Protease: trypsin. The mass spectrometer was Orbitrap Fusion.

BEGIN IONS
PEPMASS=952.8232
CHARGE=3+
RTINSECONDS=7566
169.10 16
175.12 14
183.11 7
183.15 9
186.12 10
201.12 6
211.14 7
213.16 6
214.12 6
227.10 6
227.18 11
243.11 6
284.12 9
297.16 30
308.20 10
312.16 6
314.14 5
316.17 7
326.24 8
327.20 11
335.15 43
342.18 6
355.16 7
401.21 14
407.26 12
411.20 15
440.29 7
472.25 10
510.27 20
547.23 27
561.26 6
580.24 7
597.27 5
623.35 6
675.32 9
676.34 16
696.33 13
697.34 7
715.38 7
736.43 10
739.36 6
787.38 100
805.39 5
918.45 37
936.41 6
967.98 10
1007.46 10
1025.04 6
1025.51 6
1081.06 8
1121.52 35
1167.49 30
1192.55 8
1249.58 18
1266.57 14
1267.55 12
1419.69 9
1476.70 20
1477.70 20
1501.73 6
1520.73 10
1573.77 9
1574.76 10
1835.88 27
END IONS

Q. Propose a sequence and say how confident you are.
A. ADPAQNVILVPAFTGLGAPYWKPDC(+57.02)R [near certain]

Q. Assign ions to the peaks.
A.
- y1, 175.12
- b3, 284.12
- internal PAQ, 297.16
- internal PAF, 316.17
- internal VIL, 326.24
- internal NVI, 327.20
- y2, 335.15
- internal QNV, 342.18
- b4, 355.16
- internal PAQN, 411.20
- internal NVIL, 440.29
- internal PAQNV, 510.27
- y4, 547.23
- y8++, 561.26
- b6-NH3, 580.24
- b6, 597.27
- internal PAQNVI, 623.35
- y5, 675.32
- b7, 696.33
- internal PYWKPD, 787.38
- y16++, 918.45
- y17++, 967.98
- y19++, 1081.06
- y8, 1121.52
- y9, 1192.55
- y10, 1249.58
- y12, 1419.69
- y13, 1520.73
- y16, 1835.88
Another precursor seems to contribute: LSEPPLVC(+57.02)AMEGFAPER, charge 2, m/z 951.96; its peaks: b2 201.12, y3 401.21, y4 472.25, y6 676.34, y7 805.39, y9 1007.46, y10 1167.49, y11 1266.57, y13 1476.70